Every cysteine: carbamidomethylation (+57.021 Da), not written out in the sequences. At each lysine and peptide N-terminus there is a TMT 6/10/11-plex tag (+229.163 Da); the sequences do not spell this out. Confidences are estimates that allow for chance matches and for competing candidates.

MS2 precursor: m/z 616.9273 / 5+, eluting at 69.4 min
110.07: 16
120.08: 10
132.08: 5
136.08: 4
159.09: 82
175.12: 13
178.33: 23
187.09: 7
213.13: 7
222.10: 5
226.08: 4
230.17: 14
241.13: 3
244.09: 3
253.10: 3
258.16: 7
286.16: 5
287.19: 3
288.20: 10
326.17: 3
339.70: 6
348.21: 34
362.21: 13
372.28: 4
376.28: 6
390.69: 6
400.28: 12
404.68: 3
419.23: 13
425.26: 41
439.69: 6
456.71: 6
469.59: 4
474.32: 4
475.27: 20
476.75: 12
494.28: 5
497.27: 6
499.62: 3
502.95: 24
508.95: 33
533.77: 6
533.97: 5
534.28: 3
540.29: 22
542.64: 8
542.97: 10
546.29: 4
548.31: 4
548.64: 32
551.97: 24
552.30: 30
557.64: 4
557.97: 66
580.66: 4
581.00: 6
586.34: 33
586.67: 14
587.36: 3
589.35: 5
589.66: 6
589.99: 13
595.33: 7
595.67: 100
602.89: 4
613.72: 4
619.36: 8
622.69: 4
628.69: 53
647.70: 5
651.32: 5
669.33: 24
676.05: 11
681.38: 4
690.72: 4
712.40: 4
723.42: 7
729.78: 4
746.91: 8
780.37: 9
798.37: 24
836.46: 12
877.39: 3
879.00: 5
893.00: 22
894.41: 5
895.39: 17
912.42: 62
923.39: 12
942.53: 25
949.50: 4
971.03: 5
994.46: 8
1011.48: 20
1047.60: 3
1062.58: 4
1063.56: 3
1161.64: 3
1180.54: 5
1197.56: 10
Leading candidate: GIWHNDNKTFLVWVNEEDHLR
Probability correct: 0.99
Formula: C135[13C]8H212N36[15N]2O38 | Monoisotopic mass: 3079.6034 Da | Precursor error: -1.1 ppm | Backbone bonds with an ion: 19 of 20 | Neutral mass: 3079.600 Da
Fragment ions: immonium H = 110.07, immonium F = 120.08, immonium W = 159.09, y1 = 175.12, y3 2+ = 213.13, int NE-H2O = 226.08, intact tag = 230.17, int NE = 244.09, int DH = 253.10, int VW-CO = 258.16, int VW = 286.16, b1 = 287.19, y2 = 288.20, y5-H2O 2+ = 326.17, b4 2+ = 362.21, a2 = 372.28, y6-H2O 2+ = 390.69, b2 = 400.28, b5 2+ = 419.23, y3 = 425.26, y7 2+ = 456.71, b8 3+ = 475.27, b6 2+ = 476.75, b9 3+ = 508.95, b7 2+ = 533.77, y4 = 540.29, b10 3+ = 557.97, b11 3+ = 595.67, b12 3+ = 628.69, y5-H2O = 651.32, y5 = 669.33, b13 3+ = 690.72, b8 2+ = 712.40, b4 = 723.42, y6-H2O = 780.37, y6 = 798.37, b10 2+ = 836.46, b11 2+ = 893.00, y7-H2O = 894.41, y7-NH3 = 895.39, y7 = 912.42, b12 2+ = 942.53, y8-NH3 = 994.46, y8 = 1011.48, y9-NH3 = 1180.54, y9 = 1197.56

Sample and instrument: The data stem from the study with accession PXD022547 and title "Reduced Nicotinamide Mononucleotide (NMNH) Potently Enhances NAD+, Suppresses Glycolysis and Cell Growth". Species: Homo sapiens. The sample: material: cultured cells. The sample was digested using trypsin. Peptides were fragmented with HCD and the spectra were recorded on Orbitrap Fusion Lumos.